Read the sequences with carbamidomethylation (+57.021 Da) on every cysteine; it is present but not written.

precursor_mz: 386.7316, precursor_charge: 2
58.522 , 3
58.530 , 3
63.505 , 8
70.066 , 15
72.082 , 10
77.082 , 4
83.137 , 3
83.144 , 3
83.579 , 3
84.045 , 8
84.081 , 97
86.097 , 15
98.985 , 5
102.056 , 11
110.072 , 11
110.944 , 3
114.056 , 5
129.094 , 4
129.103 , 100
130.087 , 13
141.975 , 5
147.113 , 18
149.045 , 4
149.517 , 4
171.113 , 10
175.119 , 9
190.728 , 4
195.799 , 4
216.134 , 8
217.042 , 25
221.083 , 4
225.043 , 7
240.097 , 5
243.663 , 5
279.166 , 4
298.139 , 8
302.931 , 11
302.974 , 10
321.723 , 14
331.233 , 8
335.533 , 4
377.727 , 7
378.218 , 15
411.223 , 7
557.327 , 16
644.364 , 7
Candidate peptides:
1. KSPEALK | probable, 95%
Modifications: none
Error: -0.5 ppm
Intensity explained: 65%
Backbone bonds with an ion: 4 of 6
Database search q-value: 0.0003
Source protein: Histone acetyltransferase KAT6A (KAT6A, Q92794)
Residues: 953-959
Neutral mass: 771.449 Da
Stretches of unproven order: P3-E4, A5-L6
Ion assignments: 147.11 = y(1) | 331.23 = y(3) | 557.33 = y(5) | 279.17 = y(5)^2 | 644.36 = y(6) | 216.13 = b(2) | 129.10 = y(1)-18 | 130.09 = y(1)-17 | 377.73 = p-18^2 | 378.22 = p-17^2 | 298.14 = internal PEA | 411.22 = internal PEAL | 70.07 = immonium P | 84.05 = immonium E-18 | 84.08 = immonium K-17 | 86.10 = immonium L/I | 102.06 = immonium E

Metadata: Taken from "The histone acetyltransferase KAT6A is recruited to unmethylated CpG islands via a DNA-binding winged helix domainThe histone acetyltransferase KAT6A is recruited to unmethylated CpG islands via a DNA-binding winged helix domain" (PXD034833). The specimen is from Homo sapiens. Affinity purification–mass spectrometry to identify interaction partners of the histone acetyltransferase KAT6A. FLAG-HA-tagged wild-type KAT6A, a winged helix WH1 KQ-AA DNA-binding mutant and a FLAG-HA-GFP control were stably expressed in HEK293 cells and immunoprecipitated, in biological triplicates. Recorded for this sample: strain: HEK293; material: cells; extract: FLAG immunoprecipitation. Cleaved with trypsin. For these measurements the instrument was Q Exactive HF and fragmentation was done by HCD.